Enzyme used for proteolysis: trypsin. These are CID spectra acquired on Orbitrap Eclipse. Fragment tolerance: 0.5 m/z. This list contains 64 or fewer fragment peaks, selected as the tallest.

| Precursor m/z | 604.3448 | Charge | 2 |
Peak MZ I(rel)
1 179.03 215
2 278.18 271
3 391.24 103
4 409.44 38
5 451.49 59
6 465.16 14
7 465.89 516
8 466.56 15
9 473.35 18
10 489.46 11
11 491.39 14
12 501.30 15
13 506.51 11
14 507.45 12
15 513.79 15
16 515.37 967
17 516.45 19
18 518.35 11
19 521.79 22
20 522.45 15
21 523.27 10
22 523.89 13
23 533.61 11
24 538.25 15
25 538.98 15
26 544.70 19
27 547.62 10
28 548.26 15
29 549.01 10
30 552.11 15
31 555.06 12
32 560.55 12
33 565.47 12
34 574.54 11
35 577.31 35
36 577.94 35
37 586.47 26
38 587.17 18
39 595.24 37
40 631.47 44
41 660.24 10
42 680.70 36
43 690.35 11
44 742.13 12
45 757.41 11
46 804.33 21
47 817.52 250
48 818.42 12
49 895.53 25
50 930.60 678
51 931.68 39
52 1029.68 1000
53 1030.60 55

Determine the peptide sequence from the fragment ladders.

The 2+ precursor at m/z 604.3448 corresponds to a neutral mass of 1206.675 Da.

y series from the C-terminal end, starting value H2O + H+ (19.018):
y1 179.03: +160.01 = C(+57.02)
y2 278.18: +99.15 = V
y3 391.24: +113.06 = L/I
y4 577.31: +186.07 = W
y6 804.33: +227.02 = a gap consistent with A + R, or L/I + N, or Q + V
What remains between the final y ion and the whole peptide (MH+)? 403.35 = V with the terminal +304.21

Reading the b ions from the N-terminus, with a proton (1.007) as the start:
b? 631.47: +630.46 = possibly Y + Y, after taking off the terminal +304.21
b? 817.52: +186.05 = W
b? 930.60: +113.08 = L/I
b? 1029.68: +99.08 = V
From the final b ion to the whole peptide (MH+ minus water): 159.99 = C(+57.02)

Putting the steps together: [+304.2071]-V<227.02>WLVC[+57.0215]. This is not a full sequence. L = Leu or Ile.

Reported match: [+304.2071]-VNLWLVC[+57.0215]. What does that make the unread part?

The gap of 227.02 is NL, calculated 227.127.
Peptide mass: 1206.676 Da (calculated).

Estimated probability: 0.99
Assignments:
ion	m/z
y1	179.03
y2	278.18
y3	391.24
y4	577.31
precursor-H2O++	595.24
b3	631.47
y6	804.33
b4	817.52
b4 iso1	818.42
b5	930.60
b5 iso1	931.68
b6	1029.68
b6 iso1	1030.60